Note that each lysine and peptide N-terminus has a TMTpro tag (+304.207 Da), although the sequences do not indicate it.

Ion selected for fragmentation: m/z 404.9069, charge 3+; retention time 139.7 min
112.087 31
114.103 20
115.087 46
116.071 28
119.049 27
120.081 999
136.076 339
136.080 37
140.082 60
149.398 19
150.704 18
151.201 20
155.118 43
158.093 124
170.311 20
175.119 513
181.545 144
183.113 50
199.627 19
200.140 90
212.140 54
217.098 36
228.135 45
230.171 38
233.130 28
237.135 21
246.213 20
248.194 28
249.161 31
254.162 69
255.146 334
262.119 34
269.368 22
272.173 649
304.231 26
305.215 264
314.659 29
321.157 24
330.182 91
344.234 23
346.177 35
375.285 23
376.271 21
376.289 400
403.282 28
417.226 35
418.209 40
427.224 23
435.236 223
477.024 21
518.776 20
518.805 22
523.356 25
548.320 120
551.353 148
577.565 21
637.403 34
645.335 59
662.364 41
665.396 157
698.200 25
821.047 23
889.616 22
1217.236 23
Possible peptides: {"VFNLYPR": "99%"}
Calculated mass: 1211.6987 Da | Error: +0.1 ppm | Intensity explained: 78% | Bonds covered: 5 of 6 | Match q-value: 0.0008 | Organism: Mus musculus | Measured neutral mass: 1211.699 Da | Residues whose order the peaks leave open: V1-F2
Explained peaks: 120.081 (Imm-F), 272.173 (y2), 175.119 (y1), 376.289 (a1), 136.076 (Imm-Y), 255.146 (y2-NH3), 305.215 (intact tag), 435.236 (y3), 665.396 (b3), 551.353 (b2), 158.093 (y1-NH3), 548.320 (y4), 200.140 (internal NL-CO), 254.162 (y2-H2O), 645.335 (y5-NH3), 228.135 (internal NL), 662.364 (y5), 418.209 (y3-NH3), 417.226 (y3-H2O), 262.119 (internal FN), 637.403 (a3), 112.087 (Imm-R-NH3), 523.356 (a2)

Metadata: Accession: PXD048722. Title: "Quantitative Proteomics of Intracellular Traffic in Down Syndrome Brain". Species of origin: Mus musculus. Sample details: strain: Ts65Dn x B6C3F1 offspring; material: cerebral cortex synaptic fraction; extract: Triton-insoluble synaptic fraction. The proteins underwent trypsin digestion. Instrument | Orbitrap Fusion.